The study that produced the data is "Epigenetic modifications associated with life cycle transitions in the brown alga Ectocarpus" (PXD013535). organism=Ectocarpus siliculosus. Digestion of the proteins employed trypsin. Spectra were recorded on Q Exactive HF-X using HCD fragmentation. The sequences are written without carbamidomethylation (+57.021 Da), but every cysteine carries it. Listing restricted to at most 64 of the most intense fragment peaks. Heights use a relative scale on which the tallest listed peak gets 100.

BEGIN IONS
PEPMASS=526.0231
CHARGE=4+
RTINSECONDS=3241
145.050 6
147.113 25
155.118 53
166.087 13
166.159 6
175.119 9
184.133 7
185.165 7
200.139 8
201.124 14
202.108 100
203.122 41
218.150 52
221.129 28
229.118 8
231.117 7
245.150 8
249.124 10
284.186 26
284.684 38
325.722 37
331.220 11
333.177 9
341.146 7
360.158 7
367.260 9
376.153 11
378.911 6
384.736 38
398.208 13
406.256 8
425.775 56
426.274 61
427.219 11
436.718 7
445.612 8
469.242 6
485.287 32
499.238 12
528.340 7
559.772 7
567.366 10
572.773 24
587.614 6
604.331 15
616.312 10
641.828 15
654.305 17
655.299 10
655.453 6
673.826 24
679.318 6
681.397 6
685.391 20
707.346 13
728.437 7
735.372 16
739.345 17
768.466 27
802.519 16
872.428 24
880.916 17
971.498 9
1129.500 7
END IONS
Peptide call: VLKPGGELYFSDVYSDRR - very likely
Modifications: none; Chemical formula: C95H145N25O29; Calculated monoisotopic mass: 2100.0640 Da; Precursor mass error: -0.3 ppm; Explained intensity: 11%; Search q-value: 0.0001; Protein match: Arsenite methyltransferase (Esi_0180_0016, D7FNT5); Position in protein: 242-259; Species: Ectocarpus siliculosus; Observed mass: 2100.063 Da
Labelled peaks:
175.119 → y1
331.220 → y2
398.208 → y6^2
499.238 → y8^2
572.773 → y9^2
654.305 → y10^2
880.916 → y15^2
587.614 → y15^3
681.397 → b7
679.318 → y5-17
185.165 → a2
Probable co-eluting peptide: VMDLM[Oxidation]VHMATVDAK (3+, m/z 526.26): y1 147.113, y2 218.150, b2 231.117, y3 333.177, y6 604.331, y7 735.372, y8 872.428, y9 971.498